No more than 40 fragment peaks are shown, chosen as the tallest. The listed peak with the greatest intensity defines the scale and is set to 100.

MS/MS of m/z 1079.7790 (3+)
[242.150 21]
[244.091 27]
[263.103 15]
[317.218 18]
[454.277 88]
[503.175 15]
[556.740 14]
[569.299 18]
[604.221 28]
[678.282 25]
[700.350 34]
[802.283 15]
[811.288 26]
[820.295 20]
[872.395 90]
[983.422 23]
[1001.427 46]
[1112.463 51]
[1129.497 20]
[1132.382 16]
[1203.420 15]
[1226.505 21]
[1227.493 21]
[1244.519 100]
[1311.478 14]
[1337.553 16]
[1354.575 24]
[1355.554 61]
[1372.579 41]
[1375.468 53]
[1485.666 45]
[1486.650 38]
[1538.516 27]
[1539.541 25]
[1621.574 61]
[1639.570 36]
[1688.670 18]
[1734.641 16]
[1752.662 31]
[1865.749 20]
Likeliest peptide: [Gln->pyro-Glu]-QEFDTM[Oxidation]EDHAGDYTLLQDQEGDMDHGLK (confident, 99%)
Chemical formula: C135H197N35O54S2; Calculated mass: 3236.3187 Da; Intensity explained: 93%; Backbone bonds with an ion: 17 of 27; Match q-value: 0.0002; Protein: Microtubule-associated protein tau (Mapt, P10637); Organism: Mus musculus
Peak assignments:
317.218	y3
454.277	y4
569.299	y5
700.350	y6
872.395	y8
1001.427	y9
1129.497	y10
1244.519	y11
1372.579	y12
1485.666	y13
503.175	b4
604.221	b5
1132.382	b9
1203.420	b10
1375.468	b12
1538.516	b13
1639.570	b14
820.295	b14^2+
1752.662	b15
1865.749	b16
983.422	y9-H2O
1112.463	y10-NH3
556.740	y10-NH3^2+
1226.505	y11-H2O
1227.493	y11-NH3
1354.575	y12-H2O
1355.554	y12-NH3
678.282	y12-NH3^2+
1311.478	b12-CH4SO
1621.574	b14-H2O
811.288	b14-H2O^2+
1688.670	b15-CH4SO
1734.641	b15-H2O
242.150	internal LQ
244.091	internal QD
263.103	internal FD

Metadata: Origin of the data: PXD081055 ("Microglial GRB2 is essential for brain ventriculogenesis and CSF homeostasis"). Derived from Mus musculus. Protein digestion was performed with trypsin. Spectra from Q Exactive Plus, fragmentation method HCD.